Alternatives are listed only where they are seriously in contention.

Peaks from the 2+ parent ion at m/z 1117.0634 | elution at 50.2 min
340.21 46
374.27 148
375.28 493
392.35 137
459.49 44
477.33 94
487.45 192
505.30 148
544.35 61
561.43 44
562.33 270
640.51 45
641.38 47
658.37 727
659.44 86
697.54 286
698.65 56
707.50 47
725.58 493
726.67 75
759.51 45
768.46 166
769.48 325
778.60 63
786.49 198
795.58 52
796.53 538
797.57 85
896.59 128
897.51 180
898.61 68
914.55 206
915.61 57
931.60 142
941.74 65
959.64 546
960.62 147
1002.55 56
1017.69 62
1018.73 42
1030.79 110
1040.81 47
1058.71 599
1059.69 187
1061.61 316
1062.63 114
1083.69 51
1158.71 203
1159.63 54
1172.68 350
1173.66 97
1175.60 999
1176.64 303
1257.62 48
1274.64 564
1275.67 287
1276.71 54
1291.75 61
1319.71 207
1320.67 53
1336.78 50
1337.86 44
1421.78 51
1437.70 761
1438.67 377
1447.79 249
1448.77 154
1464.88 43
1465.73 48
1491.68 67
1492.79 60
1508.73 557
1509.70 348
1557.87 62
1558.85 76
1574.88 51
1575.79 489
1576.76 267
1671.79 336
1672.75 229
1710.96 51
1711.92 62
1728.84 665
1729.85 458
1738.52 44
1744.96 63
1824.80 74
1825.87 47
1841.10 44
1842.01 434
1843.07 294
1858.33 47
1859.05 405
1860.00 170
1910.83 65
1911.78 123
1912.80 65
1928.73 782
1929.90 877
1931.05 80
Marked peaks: 375.28 -> y3 +AER | 561.43 -> y5 +AD | 658.37 -> y6 +P | 786.49 -> y7 +Q | 914.55 -> y8 +Q | 1061.61 -> y9 +F | 1175.60 -> y10 +N | 1274.64 -> y11 +V | 1437.70 -> y12 +Y | 1508.73 -> y13 +A | 1671.79 -> y14 +Y | 1728.84 -> y15 +G | 1842.01 -> y16 +L | 392.35 -> b1 +(itraq8)-S | 505.30 -> b2 +L | 562.33 -> b3 +G | 725.58 -> b4 +Y | 796.53 -> b5 +A | 959.64 -> b6 +Y | 1058.71 -> b7 +V | 1172.68 -> b8 +N | 1319.71 -> b9 +F | 1447.79 -> b10 +Q | 1575.79 -> b11 +Q | 1859.05 -> b14 +PAD | 640.51 -> y6-H2O | 641.38 -> y6-NH3 | 897.51 -> y8-NH3 | 1257.62 -> y11-NH3 | 1491.68 -> y13-NH3 | 1710.96 -> y15-H2O | 1711.92 -> y15-NH3 | 487.45 -> b2-H2O | 707.50 -> b4-H2O | 778.60 -> b5-H2O | 1557.87 -> b11-H2O | 1558.85 -> b11-NH3 | 1841.10 -> b14-H2O | 477.33 -> a2 | 697.54 -> a4 | 931.60 -> a6 | 1030.79 -> a7 | 1291.75 -> a9 | 768.46 -> y7-H2O or a5 | 659.44 -> y6+i | 726.67 -> b4+i | 797.57 -> b5+i | 898.61 -> y8-NH3+i | 915.61 -> y8+i | 960.62 -> b6+i | 1059.69 -> b7+i | 1062.63 -> y9+i | 1173.66 -> b8+i | 1176.64 -> y10+i | 1275.67 -> y11+i | 1320.67 -> b9+i | 1438.67 -> y12+i | 1448.77 -> b10+i | 1492.79 -> y13-NH3+i | 1509.70 -> y13+i | 1576.76 -> b11+i | 1672.75 -> y14+i | 1729.85 -> y15+i | 1843.07 -> y16+i | 1860.00 -> b14+i
Peptide matches:
#1 (itraq8)-SLGYAYVNFQQPADAER (prob. 99%)
Modifications: an iTRAQ 8-plex tag on the N-terminus; Molecular formula: C93[13C]7H149N26[15N]O31; Calculated mass: 2232.1118 Da; Precursor error: +0.2 ppm; Backbone bonds with an ion: 13 of 16; Precursor neutral mass: 2232.112 Da; Order taken from the database: A13-D14, A15-R17

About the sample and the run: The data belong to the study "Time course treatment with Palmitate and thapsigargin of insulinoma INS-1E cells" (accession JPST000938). Derived from Rattus rattus. The sample was digested using trypsin. Instrument: LTQ Orbitrap Velos; fragmentation: CID. The fragment scans are low resolution (about ±0.5 m/z).